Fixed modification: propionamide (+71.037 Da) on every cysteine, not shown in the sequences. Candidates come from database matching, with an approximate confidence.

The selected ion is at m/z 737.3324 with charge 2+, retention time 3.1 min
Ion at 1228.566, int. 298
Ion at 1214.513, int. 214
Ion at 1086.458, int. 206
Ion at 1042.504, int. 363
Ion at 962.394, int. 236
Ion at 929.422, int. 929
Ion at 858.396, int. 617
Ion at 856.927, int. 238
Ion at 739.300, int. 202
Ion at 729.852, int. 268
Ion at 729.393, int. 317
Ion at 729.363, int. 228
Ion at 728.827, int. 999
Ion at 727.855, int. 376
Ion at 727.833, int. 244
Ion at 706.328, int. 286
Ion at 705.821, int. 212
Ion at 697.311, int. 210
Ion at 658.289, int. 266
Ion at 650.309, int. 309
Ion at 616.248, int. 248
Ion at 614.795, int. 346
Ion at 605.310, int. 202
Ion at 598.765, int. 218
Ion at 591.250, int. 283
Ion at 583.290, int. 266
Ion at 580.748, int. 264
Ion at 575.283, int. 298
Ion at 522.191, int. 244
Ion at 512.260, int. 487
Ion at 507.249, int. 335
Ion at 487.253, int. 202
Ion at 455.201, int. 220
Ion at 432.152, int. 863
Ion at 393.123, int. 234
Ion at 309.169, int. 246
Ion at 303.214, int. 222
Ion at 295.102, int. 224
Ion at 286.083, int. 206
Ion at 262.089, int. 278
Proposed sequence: CAGEIAM[+15.9949]QANNHK
Confidence: very strong, 99%
Modified residues: oxidation on M7
Theoretical neutral mass: 1472.6500 Da
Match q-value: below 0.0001
From protein: Neuroendocrine convertase 1 (PCSK1, P29120)
Location: 212-224
Order taken from the database: G3-E4, M7-Q8, N10-K13
Ions assigned: {"b4": 432.15, "y4": 512.26, "y5": 583.29, "y11^2": 614.80, "y12^2": 650.31, "p-NH3^2": 728.83, "y7": 858.40, "y8": 929.42, "b9": 962.39, "y9": 1042.50, "y11": 1228.57}

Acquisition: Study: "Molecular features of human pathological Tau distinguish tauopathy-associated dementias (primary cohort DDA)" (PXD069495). The specimen is from Homo sapiens. Conditions of this sample: material: cerebral cortex; clinical group: chronic traumatic encephalopathy; extract: sarkosyl-insoluble fraction. Proteolysis: trypsin. Recorded on timsTOF Pro.